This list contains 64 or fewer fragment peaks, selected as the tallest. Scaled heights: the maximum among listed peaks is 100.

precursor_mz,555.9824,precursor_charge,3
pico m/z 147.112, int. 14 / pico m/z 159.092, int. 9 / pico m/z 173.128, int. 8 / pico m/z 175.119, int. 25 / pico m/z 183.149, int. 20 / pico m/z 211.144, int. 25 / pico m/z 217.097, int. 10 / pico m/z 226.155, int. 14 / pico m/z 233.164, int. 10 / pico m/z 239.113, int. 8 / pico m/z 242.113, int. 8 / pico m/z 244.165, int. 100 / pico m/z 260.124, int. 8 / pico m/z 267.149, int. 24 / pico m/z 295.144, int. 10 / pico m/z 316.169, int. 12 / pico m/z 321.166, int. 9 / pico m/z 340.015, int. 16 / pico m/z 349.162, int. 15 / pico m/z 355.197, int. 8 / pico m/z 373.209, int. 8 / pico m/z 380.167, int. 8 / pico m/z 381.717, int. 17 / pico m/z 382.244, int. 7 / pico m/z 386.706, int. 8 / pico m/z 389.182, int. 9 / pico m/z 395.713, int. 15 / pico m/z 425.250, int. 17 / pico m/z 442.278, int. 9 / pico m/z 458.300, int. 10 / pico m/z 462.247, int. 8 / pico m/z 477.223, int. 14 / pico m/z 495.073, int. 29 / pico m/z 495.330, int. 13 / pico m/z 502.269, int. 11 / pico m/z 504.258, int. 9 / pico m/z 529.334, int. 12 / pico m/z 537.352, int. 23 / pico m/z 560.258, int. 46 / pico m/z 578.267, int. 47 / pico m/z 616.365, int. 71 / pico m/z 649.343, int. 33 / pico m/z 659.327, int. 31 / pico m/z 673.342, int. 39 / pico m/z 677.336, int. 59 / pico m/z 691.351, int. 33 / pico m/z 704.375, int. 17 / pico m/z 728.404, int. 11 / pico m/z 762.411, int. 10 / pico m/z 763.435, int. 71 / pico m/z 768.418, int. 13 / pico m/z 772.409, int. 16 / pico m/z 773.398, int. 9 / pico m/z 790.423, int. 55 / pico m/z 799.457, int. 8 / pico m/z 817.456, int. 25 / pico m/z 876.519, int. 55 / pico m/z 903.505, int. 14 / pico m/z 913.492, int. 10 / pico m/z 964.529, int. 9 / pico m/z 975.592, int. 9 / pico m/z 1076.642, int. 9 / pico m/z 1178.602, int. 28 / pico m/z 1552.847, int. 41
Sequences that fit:
1. LPGGHQTVLFSATLPK: 0.99
Modifications: none; Formula: C77H124N20O21; Calculated mass: 1664.9250 Da; Mass error: +0.2 ppm; Share of listed intensity explained: 58%; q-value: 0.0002; Species: Mus musculus
Ions assigned:
y1 147.11
a2 183.15
b2 211.14
y2-H2O 226.16
int SAT-H2O 242.11
y2 244.17
int SAT 260.12
int PGGH 349.16
int SATL 373.21
int GGHQ 380.17
b8-H2O++ 386.71
b8++ 395.71
y4 458.30
b5 462.25
int PGGHQ 477.22
y5 529.33
int PGGHQT 578.27
y6 616.37
b7-H2O 673.34
b7 691.35
y14++ 728.40
y7 763.44
y15-NH3++ 768.42
b8-H2O 772.41
b8-NH3 773.40
b8 790.42
y8 876.52
b9 903.51
y9 975.59
y10 1076.64
y15 1552.85

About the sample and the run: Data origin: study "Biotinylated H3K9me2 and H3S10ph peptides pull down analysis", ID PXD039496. Sample source (organism): Mus musculus. Sample conditions: strain: EGFP-SSC cell line; material: spermatogonial stem cell lysate; treatment: H3K9me2 peptide bait; time: 48 h differentiation co-culture; extract: biotin-streptavidin peptide pull-down, on-bead digest. The protease used was trypsin. Recorded on Orbitrap Fusion Lumos. Fragment m/z values are singly charged equivalents where a charge could be assigned, and as recorded otherwise.